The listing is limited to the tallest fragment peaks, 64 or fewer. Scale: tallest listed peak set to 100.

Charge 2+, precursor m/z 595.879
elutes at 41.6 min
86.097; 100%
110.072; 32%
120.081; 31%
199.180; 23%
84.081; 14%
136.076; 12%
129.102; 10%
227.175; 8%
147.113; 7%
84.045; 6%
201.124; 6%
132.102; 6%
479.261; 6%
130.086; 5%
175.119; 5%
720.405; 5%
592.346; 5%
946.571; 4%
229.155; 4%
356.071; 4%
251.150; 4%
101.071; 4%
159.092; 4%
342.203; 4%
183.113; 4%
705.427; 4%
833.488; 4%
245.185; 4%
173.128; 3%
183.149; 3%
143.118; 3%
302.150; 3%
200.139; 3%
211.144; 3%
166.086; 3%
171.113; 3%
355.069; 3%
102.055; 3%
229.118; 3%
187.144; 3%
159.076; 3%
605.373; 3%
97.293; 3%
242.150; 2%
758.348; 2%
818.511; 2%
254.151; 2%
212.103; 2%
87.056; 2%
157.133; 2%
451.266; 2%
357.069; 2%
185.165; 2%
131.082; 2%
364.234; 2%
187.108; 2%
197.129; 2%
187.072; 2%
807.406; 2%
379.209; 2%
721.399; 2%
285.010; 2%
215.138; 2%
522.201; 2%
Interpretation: LLDLLHLQLI
Estimated confidence: 0.65
Observed mass: 1189.743 Da
Peak labels:
imm Q-NH3: 84.045
imm L/I: 86.097
imm Q: 101.071
imm H: 110.072
y1: 132.102
a2: 199.180
int LD-CO: 201.124
b2: 227.175
int LD: 229.118
int LQ: 242.150
y2: 245.185
int LH: 251.150
b3: 342.203
int LLH: 364.234
int HLQ: 379.209
int DLLH: 479.261
b6: 705.427
b7: 818.511
b8: 946.571

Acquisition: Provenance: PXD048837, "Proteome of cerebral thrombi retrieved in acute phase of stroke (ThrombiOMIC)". The sample under study is from Homo sapiens. Conditions of this sample: material: cerebral thrombus; clinical group: acute ischemic stroke with large vessel occlusion; treatment: mechanical thrombectomy; extract: gel portion 130-40 kDa, in-gel tryptic digest. Proteins were cut into peptides with trypsin. Instrument: Q Exactive; fragmentation: HCD.